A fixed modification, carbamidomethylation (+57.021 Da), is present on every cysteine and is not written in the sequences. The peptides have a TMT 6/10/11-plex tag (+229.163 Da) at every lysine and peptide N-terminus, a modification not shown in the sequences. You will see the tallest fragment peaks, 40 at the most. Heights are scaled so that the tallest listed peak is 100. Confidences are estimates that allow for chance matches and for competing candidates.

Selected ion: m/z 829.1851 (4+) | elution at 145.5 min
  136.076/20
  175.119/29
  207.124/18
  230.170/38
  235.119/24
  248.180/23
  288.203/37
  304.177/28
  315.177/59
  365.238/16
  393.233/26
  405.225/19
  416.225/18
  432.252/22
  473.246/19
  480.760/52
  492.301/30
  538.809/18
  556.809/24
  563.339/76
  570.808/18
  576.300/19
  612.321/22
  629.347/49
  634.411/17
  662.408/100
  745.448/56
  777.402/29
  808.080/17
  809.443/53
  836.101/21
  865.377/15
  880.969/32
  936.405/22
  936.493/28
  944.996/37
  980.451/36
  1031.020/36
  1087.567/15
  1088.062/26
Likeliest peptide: YVAVM(+15.99)PPHIGDQPLTGAYTVTLDGRGPSR
Conf.: 90%
Mods: oxidation on M5; Chemical formula: C144[13C]4H234N39[15N]O44S; Calculated mass: 3312.7128 Da; Matched intensity: 69%; Bond coverage: 12 of 28; Order taken from the database: P6-H8, G10-D11, P13-D23, G24-R25, G26-S28
Assigned peaks: 136.076 Imm-Y | 175.119 y(1) | 207.124 PH-CO internal | 230.170 cleaved tag | 235.119 PH internal | 315.177 y(6) 2+ | 365.238 a(1) | 393.233 b(1) | 405.225 PHIG internal | 416.225 y(4) | 492.301 b(2) | 563.339 b(3) | 570.808 b(8) 2+ | 612.321 y(6)-NH3 | 629.347 y(6) | 634.411 a(4) | 662.408 b(4) | 745.448 b(5)-CH4SO | 777.402 b(12) 2+ | 809.443 b(5) | 880.969 y(17) 2+ | 944.996 y(18) 2+ | 1031.020 y(20) 2+ | 1087.567 y(21) 2+ | 1088.062 y(21) 2+ M+1

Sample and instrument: The sample derives from Homo sapiens. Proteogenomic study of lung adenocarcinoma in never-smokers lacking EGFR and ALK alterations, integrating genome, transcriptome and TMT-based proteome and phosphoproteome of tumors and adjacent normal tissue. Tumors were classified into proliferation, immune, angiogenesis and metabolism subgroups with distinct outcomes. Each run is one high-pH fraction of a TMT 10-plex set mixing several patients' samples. Sample details: material: lung tissue; clinical group: never-smoker lung adenocarcinoma without EGFR or ALK alteration; extract: tryptic peptides, high-pH reversed-phase fraction, global proteome; fraction: 5. Enzymatic digestion was performed using trypsin. For these measurements the instrument was Q Exactive and fragmentation was done by HCD.